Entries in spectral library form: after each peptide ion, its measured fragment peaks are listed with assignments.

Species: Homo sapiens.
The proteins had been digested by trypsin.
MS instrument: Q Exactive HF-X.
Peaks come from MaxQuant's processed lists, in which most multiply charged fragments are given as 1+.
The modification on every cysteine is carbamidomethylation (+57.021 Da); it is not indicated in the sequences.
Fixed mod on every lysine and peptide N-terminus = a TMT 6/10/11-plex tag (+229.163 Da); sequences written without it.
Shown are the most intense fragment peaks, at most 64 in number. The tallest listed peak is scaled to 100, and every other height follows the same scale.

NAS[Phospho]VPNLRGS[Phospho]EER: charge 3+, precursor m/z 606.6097
112.0868:5% immonium R-NH3
115.0866:2%
116.0706:1%
124.0757:1%
141.1022:1%
158.0925:3% y(1)-NH3+
175.1190:17% y(1)+
176.1597:1%
188.1597:1%
212.1030:3%
212.1393:1%
225.0430:1%
230.1703:8% cleaved tag
269.1246:1%
286.1512:1% y(2)-H2O+
304.1616:19% y(2)+
316.2182:1% a(1)+
344.2131:4% b(1)+
387.2549:1% a(2)+
415.2502:3% b(2)+
433.2043:2% y(3)+
473.3289:1%
484.2716:8% b(3)-H3PO4+
502.2822:2%
535.2883:4%
555.3454:17%
559.2474:6% y(5)-H3PO4+
583.3405:16% b(4)-H3PO4+
601.3511:2%
698.3218:2%
723.8636:1%
794.4357:4% b(6)-H3PO4+
811.4025:1%
925.4496:3%
979.4953:1%
1005.4787:1%
1022.5016:6%
1039.5256:6% y(9)-H3PO4+
1063.6250:2% b(8)-H3PO4+
1138.5963:3% y(10)-H3PO4+
1161.5791:1%
1189.6652:3%
1278.6552:2%
1290.7124:5%
1308.7227:2%
1318.7065:12%
1336.7174:6%
1392.6965:3%
1419.7544:4%
1437.7645:1%
1447.7465:7%
1464.7391:27%
1482.7504:9%
1575.8582:1%
1604.8466:8%
1621.8608:100%
1639.8711:50%
1657.8812:6%
1719.8378:5%
1737.8496:1%
Chance of being right: 99%

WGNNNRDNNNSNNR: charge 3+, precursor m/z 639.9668
110.0713:9%
112.0506:5%
112.0869:15% immonium R-NH3
113.0709:4%
115.0866:6%
157.1085:3% y(1)-H2O+
158.0925:7% y(1)-NH3+
159.0919:5% immonium W
175.1191:29% y(1)+
175.1564:3%
176.1597:7%
188.1598:6%
210.2510:4%
212.0668:3%
229.0943:3%
230.1705:30% cleaved tag
255.1090:5%
272.1356:7% y(2)-NH3+
289.1621:4% y(2)+
349.1873:4%
369.1524:3%
386.1782:3% y(3)-NH3+
388.2549:3% a(1)+
416.2500:8% b(1)+
473.2714:4% b(2)+
490.2377:8% y(4)+
523.3311:3%
542.9751:3%
587.2548:3% y(5)-NH3+
587.3151:9% b(3)+
604.2801:5% y(5)+
655.3732:3%
689.4053:16%
701.3545:7% b(4)+
718.3240:4% y(6)+
729.3651:6%
786.4584:3%
815.8725:4%
832.3664:6% y(7)+
833.3698:7%
947.3937:8% y(8)+
1037.5858:13%
1055.5983:8%
1086.5284:8% b(7)+
1135.5627:6%
1200.5739:4% b(8)+
1204.6198:6%
1315.6187:9%
1429.6620:9%
1503.6467:9%
1516.6895:3%
1600.9060:5%
1607.8947:3%
1624.9183:13%
1642.9308:14%
1660.9402:4%
1672.8650:4%
1689.7286:6%
1722.8964:4%
1726.7223:8%
1743.7408:25%
1760.7633:58%
1901.8665:18%
1918.8912:100%
Chance of being right: 99%